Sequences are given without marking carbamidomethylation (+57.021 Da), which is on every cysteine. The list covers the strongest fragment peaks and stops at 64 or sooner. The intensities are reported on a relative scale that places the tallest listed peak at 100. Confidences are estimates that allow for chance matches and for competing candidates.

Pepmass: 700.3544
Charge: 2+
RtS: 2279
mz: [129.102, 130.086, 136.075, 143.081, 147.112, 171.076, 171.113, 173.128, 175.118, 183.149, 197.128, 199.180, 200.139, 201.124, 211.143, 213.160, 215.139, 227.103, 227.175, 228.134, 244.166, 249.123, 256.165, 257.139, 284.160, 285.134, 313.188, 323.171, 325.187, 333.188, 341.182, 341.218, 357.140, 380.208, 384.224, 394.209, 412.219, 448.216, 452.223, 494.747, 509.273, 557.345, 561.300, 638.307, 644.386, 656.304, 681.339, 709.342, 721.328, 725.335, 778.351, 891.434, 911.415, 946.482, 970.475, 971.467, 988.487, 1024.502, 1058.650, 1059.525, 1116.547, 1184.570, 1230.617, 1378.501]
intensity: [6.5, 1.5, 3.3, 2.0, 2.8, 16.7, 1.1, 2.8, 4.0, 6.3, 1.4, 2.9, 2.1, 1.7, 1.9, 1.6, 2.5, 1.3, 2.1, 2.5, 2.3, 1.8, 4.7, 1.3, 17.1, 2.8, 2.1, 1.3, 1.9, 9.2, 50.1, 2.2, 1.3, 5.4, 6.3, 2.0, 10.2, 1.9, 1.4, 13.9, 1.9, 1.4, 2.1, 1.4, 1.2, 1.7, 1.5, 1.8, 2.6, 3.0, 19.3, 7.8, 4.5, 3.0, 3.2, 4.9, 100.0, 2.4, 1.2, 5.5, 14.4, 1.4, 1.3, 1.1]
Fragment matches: 175.118: y1 +R, 333.188: y3 +SA, 448.216: y4 +D, 561.300: y5 +L, 721.328: y6 +C, 778.351: y7 +G, 891.434: y8 +L, 988.487: y9 +P, 494.747: y9++, 1059.525: y10 +A, 1116.547: y11 +G, 171.076: b2 +[+26.0157]-SG, 284.160: b3 +L, 341.182: b4 +G, 412.219: b5 +A, 509.273: b6 +P, 970.475: y9-H2O, 971.467: y9-NH3, 323.171: b4-H2O, 394.209: b5-H2O, 143.081: a2, 256.165: a3, 313.188: a4, 384.224: a5, 171.113: GL internal, 183.149: PL-CO internal, 211.143: PL internal, 228.134: GLG internal, 656.304: PLGCLD internal
What it could be: {"[+26.0157]-SGLGAPLGCLDSAR": 0.85, "something unlisted": 0.15}
Mods: an acetaldehyde adduct on the N-terminus | Error: +1.2 ppm | Matched intensity: 80% | Precursor neutral mass: 1398.694 Da | Residues the ladder does not order: S1-G2, S12-A13

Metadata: Material from Flavobacterium johnsoniae UW101 was analysed. Sample conditions: strain: UW101; extract: SDS-PAGE gel bands, trypsin digest. Digested with trypsin. Data acquired on Orbitrap Fusion Lumos.